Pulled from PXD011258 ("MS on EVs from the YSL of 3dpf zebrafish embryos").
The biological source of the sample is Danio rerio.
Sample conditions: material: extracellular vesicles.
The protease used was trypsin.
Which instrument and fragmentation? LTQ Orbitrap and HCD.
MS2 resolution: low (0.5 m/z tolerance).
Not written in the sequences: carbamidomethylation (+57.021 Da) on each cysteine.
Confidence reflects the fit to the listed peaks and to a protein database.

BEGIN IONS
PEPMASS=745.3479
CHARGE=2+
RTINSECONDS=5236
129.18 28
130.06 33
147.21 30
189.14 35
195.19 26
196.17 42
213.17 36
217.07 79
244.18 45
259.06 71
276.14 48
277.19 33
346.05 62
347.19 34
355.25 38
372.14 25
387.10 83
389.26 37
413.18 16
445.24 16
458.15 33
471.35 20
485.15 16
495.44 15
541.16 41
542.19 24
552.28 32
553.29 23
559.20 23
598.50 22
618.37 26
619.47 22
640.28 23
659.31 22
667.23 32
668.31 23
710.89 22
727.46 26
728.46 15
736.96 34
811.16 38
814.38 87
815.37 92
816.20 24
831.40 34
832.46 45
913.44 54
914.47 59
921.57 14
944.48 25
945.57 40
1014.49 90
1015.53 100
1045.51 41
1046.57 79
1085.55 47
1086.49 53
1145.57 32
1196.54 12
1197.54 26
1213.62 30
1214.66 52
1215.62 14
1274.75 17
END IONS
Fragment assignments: 147.21 y1 +K, 276.14 y2 +E, 389.26 y3 +L, 552.28 y4 +Y, 667.23 y5 +D, 814.38 y6 +F, 913.44 y7 +V, 1014.49 y8 +T, 1085.55 y9 +A, 1213.62 y10 +Q, 1214.66 b10, 129.18 y1-H2O, 372.14 y3-NH3, 598.50 y10-H2O^2+, 259.06 b2-H2O, 387.10 b3-H2O, 458.15 b4-H2O, 559.20 b5-H2O, 659.31 b6-NH3, 1197.54 b10-NH3, 1196.54 b10-H2O or y10-NH3, 1215.62 b10 isotope
Assignment: EM[Oxidation]QATVFDYLEK (99%)
Modifications: oxidation on M2; Bonds covered: 10 of 11; Protein: Apolipoprotein B-100 (apoba, A0A8N7T7N7); Position in protein: 2423-2434; Species: Danio rerio; Residues the ladder does not order: E1-M2